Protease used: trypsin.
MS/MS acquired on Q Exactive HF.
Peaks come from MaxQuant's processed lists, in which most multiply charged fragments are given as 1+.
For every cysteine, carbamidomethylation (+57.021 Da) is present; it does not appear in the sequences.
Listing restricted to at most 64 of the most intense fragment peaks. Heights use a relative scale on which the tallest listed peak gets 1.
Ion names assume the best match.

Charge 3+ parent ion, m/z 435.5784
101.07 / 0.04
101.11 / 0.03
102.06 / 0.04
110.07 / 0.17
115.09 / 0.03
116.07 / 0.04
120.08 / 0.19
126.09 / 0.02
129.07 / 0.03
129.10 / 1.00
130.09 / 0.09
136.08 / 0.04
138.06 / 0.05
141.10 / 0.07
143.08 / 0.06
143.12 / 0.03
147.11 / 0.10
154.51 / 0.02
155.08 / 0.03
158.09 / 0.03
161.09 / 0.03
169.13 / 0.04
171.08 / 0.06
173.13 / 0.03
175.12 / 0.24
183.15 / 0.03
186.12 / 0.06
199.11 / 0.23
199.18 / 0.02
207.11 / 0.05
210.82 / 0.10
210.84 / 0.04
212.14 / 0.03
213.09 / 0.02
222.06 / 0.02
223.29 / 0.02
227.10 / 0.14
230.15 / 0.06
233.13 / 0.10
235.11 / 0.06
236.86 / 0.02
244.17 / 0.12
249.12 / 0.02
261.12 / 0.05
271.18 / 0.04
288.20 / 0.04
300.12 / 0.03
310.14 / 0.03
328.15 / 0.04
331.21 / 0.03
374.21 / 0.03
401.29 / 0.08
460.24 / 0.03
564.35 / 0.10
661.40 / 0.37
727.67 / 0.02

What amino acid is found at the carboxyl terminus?
Arginine, symbol R.

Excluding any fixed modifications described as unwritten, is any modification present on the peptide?
No reportable modification.

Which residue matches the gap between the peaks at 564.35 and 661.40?
For a gap of 97.05, the match is proline (P), with residue mass 97.05.

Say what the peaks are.
| m/z | ion |
|---|---|
| 175.12 | y1 +R |
| 288.20 | y2 +I |
| 401.29 | y3 +L |
| 564.35 | y4 +Y |
| 661.40 | y5 +P |
| 331.21 | y5(2+) |
| 227.10 | b2 +PE |
| 328.15 | b3 +T |
| 158.09 | y1-17 |
| 271.18 | y2-17 |
| 310.14 | b3-18 |
| 199.11 | a2 |
| 374.21 | PYL internal |
| 101.11 | immonium K |
| 102.06 | immonium E |
| 136.08 | immonium Y |

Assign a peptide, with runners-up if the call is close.
PETSTKPYLIR
Match confidence: very strong

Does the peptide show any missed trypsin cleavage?
It has none.